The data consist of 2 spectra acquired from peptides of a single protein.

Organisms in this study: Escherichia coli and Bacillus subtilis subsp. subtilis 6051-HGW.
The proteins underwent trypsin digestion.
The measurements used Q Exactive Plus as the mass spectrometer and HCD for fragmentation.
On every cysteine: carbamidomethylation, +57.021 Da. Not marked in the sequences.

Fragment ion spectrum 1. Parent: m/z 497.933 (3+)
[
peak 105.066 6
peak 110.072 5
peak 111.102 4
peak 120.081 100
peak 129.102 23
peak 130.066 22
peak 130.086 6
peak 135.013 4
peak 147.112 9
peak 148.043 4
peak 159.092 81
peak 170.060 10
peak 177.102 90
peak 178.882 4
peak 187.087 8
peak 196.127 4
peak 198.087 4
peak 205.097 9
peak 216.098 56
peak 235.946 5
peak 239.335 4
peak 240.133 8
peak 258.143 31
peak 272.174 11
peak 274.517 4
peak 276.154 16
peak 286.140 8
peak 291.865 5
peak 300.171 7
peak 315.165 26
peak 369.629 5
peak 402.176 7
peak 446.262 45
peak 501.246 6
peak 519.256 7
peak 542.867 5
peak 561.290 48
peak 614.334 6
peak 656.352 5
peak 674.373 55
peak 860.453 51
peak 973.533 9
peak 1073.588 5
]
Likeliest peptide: GFSQVLWLDGIEK [very strong, 99%]
Fragment ions:
y1: 147.112
y2: 276.154
y4: 446.262
y5: 561.290
y6: 674.373
y7: 860.453
y8: 973.533
b2: 205.097
b5: 519.256
y1-H2O: 129.102
y1-NH3: 130.086
y2-H2O: 258.143
b2-H2O: 187.087
b4-H2O: 402.176
b5-H2O: 501.246
b6-H2O: 614.334
a2: 177.102
internal-SQ-H2O: 198.087
internal-SQ: 216.098
internal-LW-CO: 272.174
internal-LDG: 286.140
internal-LW: 300.171
internal-SQV: 315.165
immonium F: 120.081
immonium W: 159.092

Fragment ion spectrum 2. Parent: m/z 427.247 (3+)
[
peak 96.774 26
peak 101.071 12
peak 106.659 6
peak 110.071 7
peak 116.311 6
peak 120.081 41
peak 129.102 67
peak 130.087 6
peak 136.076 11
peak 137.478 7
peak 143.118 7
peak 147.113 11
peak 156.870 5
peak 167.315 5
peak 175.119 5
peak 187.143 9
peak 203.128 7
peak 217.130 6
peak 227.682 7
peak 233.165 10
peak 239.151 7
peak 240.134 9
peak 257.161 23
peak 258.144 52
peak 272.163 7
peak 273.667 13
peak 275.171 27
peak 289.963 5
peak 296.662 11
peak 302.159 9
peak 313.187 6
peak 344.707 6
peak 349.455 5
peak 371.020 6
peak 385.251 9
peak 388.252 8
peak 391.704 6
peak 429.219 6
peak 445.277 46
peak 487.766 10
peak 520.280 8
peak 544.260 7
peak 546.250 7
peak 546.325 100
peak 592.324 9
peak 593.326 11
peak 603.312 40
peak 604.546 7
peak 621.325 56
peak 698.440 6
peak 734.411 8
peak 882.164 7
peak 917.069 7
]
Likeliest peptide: KLYDTITGIQK [very strong, 99%]
Fragment ions:
y1: 147.113
y2: 275.171
y3: 388.252
y4: 445.277
y5: 546.325
y5(2+): 273.667
b3(2+): 203.128
b4: 520.280
b5: 621.325
b6: 734.411
y1-H2O: 129.102
y1-NH3: 130.087
y2-H2O: 257.161
y2-NH3: 258.144
b5-H2O: 603.312
b5-H2O(2+): 302.159
a5: 593.326
internal-ITG: 272.163
immonium Q: 101.071
immonium Y: 136.076

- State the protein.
  Branched-chain-amino-acid aminotransferase 2 (ilvK, P39576, Bacillus subtilis).

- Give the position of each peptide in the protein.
  GFSQVLWLDGIEK (216-228), KLYDTITGIQK (333-343).

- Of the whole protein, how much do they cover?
  Sequence coverage is 7% (24 of 363 residues).